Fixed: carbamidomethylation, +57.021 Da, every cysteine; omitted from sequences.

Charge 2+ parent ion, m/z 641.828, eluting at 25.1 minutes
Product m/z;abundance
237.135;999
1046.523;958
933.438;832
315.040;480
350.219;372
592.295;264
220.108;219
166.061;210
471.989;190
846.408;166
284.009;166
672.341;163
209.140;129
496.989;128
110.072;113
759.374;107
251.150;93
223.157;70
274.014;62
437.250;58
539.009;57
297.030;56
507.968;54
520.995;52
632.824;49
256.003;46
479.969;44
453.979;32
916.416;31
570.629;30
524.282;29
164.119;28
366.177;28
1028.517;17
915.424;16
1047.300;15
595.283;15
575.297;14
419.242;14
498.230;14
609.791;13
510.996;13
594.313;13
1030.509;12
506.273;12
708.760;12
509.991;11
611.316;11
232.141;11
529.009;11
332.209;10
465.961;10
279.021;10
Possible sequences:
1. VHISSSPQNTGR | 0.99
PTMs: none
Formula: C52H87N19O19
Calculated monoisotopic mass: 1281.6426 Da
Share of listed intensity explained: 69%
Source protein: Ataxin-1 (ATXN1, P54253)
Observed mass: 1281.641 Da
Residues the ladder does not order: P7-T10, G11-R12
Peaks accounted for:
immonium H 110.072
a2 209.140
internal HI-CO 223.157
y2 232.141
b2 237.135
internal HI 251.150
b3-H2O 332.209
b3 350.219
b4-H2O 419.242
b4 437.250
internal PQNTG 498.230
b5-H2O 506.273
b5 524.282
y11++ 592.295
b6 611.316
p-H2O++ 632.824
y6 672.341
y7 759.374
y8 846.408
y9-H2O 915.424
y9-NH3 916.416
y9 933.438
y10-H2O 1028.517
y10 1046.523

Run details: Sample species: Homo sapiens. Ion dissociation was performed by HCD.